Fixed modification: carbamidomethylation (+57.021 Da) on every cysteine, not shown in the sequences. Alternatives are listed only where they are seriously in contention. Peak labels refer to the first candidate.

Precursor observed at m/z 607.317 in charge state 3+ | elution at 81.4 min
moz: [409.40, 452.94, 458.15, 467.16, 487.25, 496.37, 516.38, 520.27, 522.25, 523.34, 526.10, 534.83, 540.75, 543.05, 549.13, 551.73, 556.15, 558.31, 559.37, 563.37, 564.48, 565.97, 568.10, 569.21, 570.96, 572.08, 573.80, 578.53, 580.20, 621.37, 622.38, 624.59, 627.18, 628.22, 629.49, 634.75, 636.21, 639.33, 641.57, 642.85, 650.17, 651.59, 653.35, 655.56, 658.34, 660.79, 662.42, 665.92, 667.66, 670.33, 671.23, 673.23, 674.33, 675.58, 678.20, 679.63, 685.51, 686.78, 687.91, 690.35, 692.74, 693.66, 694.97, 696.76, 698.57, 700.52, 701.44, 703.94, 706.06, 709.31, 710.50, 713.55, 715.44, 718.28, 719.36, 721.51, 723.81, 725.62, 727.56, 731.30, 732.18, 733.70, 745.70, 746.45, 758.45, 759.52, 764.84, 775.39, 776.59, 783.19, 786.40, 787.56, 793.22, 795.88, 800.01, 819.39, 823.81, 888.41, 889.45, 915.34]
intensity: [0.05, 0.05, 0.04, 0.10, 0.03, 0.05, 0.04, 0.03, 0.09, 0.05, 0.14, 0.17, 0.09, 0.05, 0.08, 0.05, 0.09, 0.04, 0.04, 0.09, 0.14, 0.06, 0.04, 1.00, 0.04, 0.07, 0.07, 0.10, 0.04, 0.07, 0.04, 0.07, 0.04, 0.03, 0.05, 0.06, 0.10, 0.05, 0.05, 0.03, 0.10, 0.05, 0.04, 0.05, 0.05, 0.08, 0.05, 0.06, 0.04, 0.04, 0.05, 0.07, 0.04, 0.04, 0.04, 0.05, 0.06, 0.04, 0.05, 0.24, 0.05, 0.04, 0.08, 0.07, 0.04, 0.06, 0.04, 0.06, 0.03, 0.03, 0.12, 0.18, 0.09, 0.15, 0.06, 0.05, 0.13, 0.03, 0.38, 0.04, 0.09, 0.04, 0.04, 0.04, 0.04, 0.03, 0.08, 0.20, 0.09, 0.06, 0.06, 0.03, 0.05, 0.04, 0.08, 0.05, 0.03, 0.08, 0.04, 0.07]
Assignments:
y4: 522.25
y5 +V: 621.37
y6 +P: 718.28
y8 +IG: 888.41
y12²⁺: 710.50
y14³⁺ +RE: 569.21
b7²⁺: 467.16
b11²⁺: 650.17
b12²⁺ +F: 723.81
b13³⁺ +R: 534.83
y6 iso1: 719.36
y8 iso1: 889.45
Peptide call: DRERVFEIGPVFRAE [99%]
Modifications: none | Bonds covered: 8 of 14 | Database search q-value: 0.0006 | Organism: Schizosaccharomyces pombe

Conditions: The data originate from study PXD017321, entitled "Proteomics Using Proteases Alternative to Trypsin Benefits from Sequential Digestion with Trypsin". Taxonomy: Schizosaccharomyces pombe OY26. Instrument: LTQ Orbitrap Elite (fragmentation by CID). Fragment m/z values are accurate only to about 0.5.